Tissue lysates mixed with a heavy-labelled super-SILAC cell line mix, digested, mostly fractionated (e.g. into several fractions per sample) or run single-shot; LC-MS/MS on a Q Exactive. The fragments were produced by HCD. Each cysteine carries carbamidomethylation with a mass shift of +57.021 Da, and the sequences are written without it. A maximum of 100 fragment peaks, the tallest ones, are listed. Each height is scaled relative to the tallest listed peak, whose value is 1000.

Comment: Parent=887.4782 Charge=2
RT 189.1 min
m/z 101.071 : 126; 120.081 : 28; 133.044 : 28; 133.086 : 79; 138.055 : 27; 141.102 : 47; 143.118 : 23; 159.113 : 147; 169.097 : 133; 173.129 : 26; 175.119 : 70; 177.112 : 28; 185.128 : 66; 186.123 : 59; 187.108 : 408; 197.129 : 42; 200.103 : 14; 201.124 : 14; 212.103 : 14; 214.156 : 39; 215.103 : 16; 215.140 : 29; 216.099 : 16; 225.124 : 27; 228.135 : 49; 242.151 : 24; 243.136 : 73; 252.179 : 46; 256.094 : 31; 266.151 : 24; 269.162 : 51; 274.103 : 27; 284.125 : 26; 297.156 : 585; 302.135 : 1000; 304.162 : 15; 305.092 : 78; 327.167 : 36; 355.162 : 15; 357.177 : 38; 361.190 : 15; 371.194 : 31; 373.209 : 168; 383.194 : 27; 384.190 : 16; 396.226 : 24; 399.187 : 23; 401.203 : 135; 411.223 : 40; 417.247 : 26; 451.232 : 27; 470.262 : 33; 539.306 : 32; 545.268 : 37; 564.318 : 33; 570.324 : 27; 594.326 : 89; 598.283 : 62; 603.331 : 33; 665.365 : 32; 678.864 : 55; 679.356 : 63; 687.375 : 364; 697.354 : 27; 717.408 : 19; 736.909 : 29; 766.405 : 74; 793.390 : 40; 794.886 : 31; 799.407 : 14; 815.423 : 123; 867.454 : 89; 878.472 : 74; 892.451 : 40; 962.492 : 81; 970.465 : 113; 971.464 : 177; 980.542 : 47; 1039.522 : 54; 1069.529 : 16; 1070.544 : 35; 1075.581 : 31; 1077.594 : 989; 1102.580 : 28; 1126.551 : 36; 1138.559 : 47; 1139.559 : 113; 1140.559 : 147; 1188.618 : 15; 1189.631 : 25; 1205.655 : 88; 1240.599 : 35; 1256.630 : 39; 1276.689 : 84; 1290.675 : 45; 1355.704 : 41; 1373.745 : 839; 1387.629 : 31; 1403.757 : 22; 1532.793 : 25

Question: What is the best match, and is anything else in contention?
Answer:
1) SVDVPAQPITTTFLER (prob. 99%)

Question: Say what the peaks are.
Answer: 101.071 is imm. Q, 120.081 is imm. F, 159.113 is a2+, 169.097 is b2-H2O+, 175.119 is y1+, 187.108 is b2+, 197.129 is int(VP), 200.103 is int(AQ), 215.103 is int(VD), 215.140 is int(IT), 225.124 is int(LE-H2O), 243.136 is int(LE), 284.125 is b3-H2O+, 297.156 is int(PAQ), 302.135 is b3+, 304.162 is y2+, 373.209 is a4+, 383.194 is b4-H2O+, 396.226 is int(VPAQ), 401.203 is b4+, 411.223 is int(VDVP), 417.247 is y3+, 539.306 is y9++, 564.318 is y4+, 594.326 is y10-H2O++, 603.331 is y10++, 665.365 is y5+, 678.864 is y12-NH3++, 687.375 is y12++, 697.354 is b7+, 736.909 is y13++, 766.405 is y6+, 867.454 is y7+, 878.472 is precursor-H2O++, 980.542 is y8+, 1077.594 is y9+, 1188.618 is y10-NH3+, 1205.655 is y10+, 1276.689 is y11+, 1373.745 is y12+

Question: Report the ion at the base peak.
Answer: mz=302.135; ion=b3+; description=the first 3 residues (SVD), charge 1+